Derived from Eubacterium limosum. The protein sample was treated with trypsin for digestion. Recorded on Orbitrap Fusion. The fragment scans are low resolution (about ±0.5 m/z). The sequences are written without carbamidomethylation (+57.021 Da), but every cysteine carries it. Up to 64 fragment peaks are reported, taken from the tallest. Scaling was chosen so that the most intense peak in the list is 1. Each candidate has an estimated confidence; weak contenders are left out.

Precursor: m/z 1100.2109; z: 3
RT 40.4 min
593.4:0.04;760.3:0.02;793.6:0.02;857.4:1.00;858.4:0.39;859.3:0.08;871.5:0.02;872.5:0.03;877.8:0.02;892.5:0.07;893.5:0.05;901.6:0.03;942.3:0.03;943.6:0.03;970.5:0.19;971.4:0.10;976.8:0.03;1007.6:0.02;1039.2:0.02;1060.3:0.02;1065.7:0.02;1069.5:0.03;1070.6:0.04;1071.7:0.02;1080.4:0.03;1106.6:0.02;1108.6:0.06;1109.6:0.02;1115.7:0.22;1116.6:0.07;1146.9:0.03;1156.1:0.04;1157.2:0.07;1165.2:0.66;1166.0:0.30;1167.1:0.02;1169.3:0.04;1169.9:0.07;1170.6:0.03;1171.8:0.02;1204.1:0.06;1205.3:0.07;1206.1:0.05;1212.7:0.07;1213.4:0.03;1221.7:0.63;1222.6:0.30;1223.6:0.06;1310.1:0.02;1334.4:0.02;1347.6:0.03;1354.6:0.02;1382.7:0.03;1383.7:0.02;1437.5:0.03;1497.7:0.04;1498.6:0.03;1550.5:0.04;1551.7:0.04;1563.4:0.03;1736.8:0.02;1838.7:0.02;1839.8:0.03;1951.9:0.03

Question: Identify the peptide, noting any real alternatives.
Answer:
1) LGIPIVSIVDTNCDPDEIDYVIPGNDDAIR [99%]

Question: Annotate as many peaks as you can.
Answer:
593.4  b6
760.3  y7
793.6  b8
857.4  y8
858.4  y8 iso1
892.5  b9
901.6  y16^2+
970.5  y9
971.4  y9 iso1
1007.6  b10
1039.2  y18^2+
1069.5  y10
1108.6  b11
1109.6  b11 iso1
1115.7  b20^2+
1156.1  b21-18^2+
1165.2  b21^2+
1204.1  y21^2+
1212.7  b22-18^2+
1221.7  b22^2+
1347.6  y12
1382.7  b13
1383.7  b13 iso1
1951.9  b18

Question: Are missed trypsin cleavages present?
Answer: Missed sites: 0.